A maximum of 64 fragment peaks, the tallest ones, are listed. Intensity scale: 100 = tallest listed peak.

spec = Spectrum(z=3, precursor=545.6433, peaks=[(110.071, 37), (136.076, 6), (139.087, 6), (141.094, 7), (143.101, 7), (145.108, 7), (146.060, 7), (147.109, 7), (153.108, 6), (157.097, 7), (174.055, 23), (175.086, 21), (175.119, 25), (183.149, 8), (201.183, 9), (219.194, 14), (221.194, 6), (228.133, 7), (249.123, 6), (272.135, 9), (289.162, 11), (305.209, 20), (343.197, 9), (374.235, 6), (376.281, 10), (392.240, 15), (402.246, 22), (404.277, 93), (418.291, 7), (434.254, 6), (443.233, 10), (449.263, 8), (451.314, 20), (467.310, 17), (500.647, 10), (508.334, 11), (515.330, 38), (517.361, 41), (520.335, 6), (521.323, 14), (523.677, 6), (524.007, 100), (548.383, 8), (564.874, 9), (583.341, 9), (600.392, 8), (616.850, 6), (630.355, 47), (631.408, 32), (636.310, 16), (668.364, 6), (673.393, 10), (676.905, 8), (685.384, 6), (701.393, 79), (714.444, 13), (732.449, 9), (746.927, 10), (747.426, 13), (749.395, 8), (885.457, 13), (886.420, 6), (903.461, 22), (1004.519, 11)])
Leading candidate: (itraq8)-VINTW(ox)ADIINR (0.90)
Theoretical neutral mass: 1633.9095 Da
Explained intensity: 47%
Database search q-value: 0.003
Order not fixed by the main ion series: none
Fragment matches: {"175.119": "y(1)", "228.133": "internal-IN", "272.135": "y(2)-NH3", "289.162": "y(2)", "376.281": "a(1)", "402.246": "y(3)", "404.277": "b(1)", "443.233": "y(7)-H2O++", "515.330": "y(4)", "517.361": "b(2)", "630.355": "y(5)", "631.408": "b(3)", "701.393": "y(6)", "714.444": "b(4)-H2O", "732.449": "b(4)", "885.457": "y(7)-H2O", "903.461": "y(7)", "1004.519": "y(8)"}

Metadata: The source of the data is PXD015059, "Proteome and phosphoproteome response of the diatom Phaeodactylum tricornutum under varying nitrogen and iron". The sample was prepared from Phaeodactylum tricornutum. Recorded for this sample: material: cells. Proteins were digested with trypsin. Data acquired on LTQ Orbitrap Velos.